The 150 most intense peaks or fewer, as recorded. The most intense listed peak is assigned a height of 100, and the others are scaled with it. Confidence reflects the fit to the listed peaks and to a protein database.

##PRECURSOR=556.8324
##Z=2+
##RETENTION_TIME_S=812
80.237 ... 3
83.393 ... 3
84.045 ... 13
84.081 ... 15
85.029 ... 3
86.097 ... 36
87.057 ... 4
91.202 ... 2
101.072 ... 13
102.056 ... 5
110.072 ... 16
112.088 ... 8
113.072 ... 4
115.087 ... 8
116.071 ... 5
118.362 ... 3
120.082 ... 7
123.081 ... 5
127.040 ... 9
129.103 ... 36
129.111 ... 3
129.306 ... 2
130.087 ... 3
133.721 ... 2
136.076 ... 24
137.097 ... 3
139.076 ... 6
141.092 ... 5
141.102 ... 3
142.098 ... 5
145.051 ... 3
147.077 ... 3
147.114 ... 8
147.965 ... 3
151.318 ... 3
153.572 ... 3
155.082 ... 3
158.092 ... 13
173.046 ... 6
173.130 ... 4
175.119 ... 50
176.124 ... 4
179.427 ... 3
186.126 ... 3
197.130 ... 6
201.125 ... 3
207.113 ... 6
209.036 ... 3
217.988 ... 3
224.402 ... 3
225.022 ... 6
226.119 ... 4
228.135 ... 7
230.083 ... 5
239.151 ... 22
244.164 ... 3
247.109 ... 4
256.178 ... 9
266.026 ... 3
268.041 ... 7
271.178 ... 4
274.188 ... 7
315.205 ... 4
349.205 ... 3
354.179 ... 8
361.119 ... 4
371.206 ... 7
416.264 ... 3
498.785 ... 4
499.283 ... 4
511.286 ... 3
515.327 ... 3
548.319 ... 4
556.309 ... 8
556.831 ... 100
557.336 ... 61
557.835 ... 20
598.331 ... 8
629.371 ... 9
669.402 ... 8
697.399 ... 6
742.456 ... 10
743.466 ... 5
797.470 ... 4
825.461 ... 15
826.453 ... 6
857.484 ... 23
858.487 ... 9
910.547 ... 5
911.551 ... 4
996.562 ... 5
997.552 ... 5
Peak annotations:
175.119	y1
416.264	y3
515.327	y4
629.371	y5
742.456	y6
857.484	y7
256.178	b2
371.206	b3
598.331	b5
697.399	b6
349.205	b6++
825.461	b7
158.092	y1-NH3
271.178	y2-NH3
996.562	y8-NH3
498.785	y8-NH3++
239.151	b2-NH3
354.179	b3-NH3
669.402	a6
797.470	a7
548.319	precursor-NH3++
556.831	precursor++
84.045	immonium Q-NH3
86.097	immonium L/I
87.057	immonium N
101.072	immonium Q
112.088	immonium R-NH3
176.124	y1 isotope
499.283	y8-NH3++ isotope
557.336	precursor++ isotope
557.835	precursor++ 2nd isotope
858.487	y7 isotope
Proposed peptide: VRDLNVQIR
ID confidence: confident, 99%
Alternatives: none
PTMs: none | Formula: C47H85N17O14 | Precursor mass error: +3.6 ppm | Explained intensity: 59% | From protein: RNA polymerase sigma factor SigA (rpoD, A0A0K2G9K6) | Organism: Nitrospira moscoviensis

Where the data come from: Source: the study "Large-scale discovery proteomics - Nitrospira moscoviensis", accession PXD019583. The specimen is from Nitrospira moscoviensis. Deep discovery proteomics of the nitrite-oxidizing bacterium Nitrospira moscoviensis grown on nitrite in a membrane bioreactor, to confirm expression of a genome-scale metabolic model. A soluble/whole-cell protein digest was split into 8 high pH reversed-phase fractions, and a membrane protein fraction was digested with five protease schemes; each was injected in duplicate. Conditions of this sample: strain: M-1; genome: NZ_CP011801.1; material: cells; medium: NOB mineral salts medium with nitrite; setting: membrane bioreactor, steady state; extract: membrane protein fraction (DDM solubilised). enzyme=trypsin. Tandem mass spectra were obtained on Q Exactive.